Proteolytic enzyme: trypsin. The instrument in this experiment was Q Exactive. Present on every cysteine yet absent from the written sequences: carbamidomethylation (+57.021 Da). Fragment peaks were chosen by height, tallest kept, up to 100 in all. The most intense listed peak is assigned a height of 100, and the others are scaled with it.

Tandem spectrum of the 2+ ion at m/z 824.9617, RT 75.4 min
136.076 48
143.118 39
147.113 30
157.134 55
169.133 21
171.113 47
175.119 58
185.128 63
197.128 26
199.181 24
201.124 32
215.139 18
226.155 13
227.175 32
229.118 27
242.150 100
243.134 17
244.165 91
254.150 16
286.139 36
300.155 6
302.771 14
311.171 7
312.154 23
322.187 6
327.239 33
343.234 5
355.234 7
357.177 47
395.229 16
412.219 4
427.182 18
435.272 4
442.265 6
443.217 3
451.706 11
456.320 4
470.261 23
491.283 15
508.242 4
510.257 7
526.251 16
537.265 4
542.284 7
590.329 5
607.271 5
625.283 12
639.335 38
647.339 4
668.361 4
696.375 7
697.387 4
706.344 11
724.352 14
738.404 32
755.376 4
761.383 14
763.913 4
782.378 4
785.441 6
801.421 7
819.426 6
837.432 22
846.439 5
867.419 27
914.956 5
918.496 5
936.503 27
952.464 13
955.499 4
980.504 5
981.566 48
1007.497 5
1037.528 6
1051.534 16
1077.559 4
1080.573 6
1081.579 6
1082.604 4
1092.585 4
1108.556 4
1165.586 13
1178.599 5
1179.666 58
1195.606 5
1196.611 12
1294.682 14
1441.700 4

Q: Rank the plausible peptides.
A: IAGLDPTPVDDVLVPK
Match confidence: near certain, 99%

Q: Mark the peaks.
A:
- 147.113: y1
- 157.134: a2
- 185.128: b2
- 226.155: y2-H2O
- 242.150: b3
- 244.165: y2
- 286.139: int. GLD
- 312.154: int. PVD
- 327.239: a4
- 343.234: y3
- 355.234: b4
- 357.177: int. AGLD
- 395.229: int. PTPV
- 427.182: int. PVDD
- 442.265: a5
- 443.217: int. DDVL
- 456.320: y4
- 470.261: b5
- 491.283: y9^2+
- 510.257: int. PTPVD
- 526.251: int. PVDDV
- 590.329: y11^2+
- 625.283: int. PTPVDD
- 639.335: y12-NH3^2+
- 668.361: b7
- 785.441: y7
- 981.566: y9
- 1082.604: y10
- 1179.666: y11
- 1294.682: y12

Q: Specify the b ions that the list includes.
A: b2, b3, b4, b5 and b7.

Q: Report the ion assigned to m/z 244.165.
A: The peak at m/z 244.165 is the ion y2, which here means the last 2 residues (PK), charge 1+.

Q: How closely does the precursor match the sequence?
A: We calculate m/z 824.9614, so the error is +0.3 ppm.